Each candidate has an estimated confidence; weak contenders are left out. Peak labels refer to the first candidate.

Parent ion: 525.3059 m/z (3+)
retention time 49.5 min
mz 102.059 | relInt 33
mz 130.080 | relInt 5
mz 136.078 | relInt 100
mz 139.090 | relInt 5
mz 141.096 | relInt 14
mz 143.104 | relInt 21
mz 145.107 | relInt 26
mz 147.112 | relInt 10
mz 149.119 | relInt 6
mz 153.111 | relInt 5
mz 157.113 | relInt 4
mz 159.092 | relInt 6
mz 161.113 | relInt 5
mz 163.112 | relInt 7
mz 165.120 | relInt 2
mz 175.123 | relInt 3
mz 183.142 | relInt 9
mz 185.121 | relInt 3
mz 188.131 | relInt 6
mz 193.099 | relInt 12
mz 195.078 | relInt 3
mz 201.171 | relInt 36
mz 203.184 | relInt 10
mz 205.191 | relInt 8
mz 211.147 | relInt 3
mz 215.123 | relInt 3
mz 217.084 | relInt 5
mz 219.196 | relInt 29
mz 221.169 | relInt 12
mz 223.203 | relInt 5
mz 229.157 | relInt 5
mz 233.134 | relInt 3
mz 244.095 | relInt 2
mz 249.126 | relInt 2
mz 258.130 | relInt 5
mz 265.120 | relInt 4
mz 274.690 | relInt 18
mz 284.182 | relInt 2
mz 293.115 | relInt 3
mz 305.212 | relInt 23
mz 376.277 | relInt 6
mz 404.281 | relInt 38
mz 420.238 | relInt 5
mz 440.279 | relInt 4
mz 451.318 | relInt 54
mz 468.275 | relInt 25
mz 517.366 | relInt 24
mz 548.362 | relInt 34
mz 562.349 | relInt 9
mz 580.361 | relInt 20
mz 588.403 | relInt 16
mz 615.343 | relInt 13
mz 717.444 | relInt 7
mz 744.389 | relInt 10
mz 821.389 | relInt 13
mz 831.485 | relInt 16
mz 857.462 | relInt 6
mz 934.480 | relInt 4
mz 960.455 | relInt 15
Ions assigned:
m/z 451.32: y1 +K[+304.2054]
m/z 580.36: y2 +E
m/z 857.46: y5 +GGY
m/z 404.28: b1 +[+304.2054]-V
m/z 517.37: b2 +L
m/z 588.40: b3 +A
m/z 717.44: b4 +E
m/z 831.49: b6 +GG
m/z 562.35: y2-H2O
m/z 244.10: int(EGG)
m/z 136.08: imm Y
m/z 305.21: tag ion
Candidates:
1) [+304.2054]-VLAEGGYEK[+304.2054] (almost certain, 99%)
Modifications: an iTRAQ 8-plex tag on the N-terminus and an iTRAQ 8-plex tag on K9 | Formula: C57[13C]14H116N16[15N]2O21 | Bond coverage: 7 of 8 | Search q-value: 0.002 | Precursor neutral mass: 1572.896 Da | Order not shown by the fragments: none

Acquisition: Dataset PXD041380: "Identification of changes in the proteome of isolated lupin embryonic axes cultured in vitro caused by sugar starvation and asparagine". The study covers Lupinus albus and Lupinus mutabilis. Experimental condition: material: embryonic axes; time: 96 h in vitro culture; medium: Heller medium. Proteins were subjected to digestion with trypsin. Spectrometer: Q Exactive.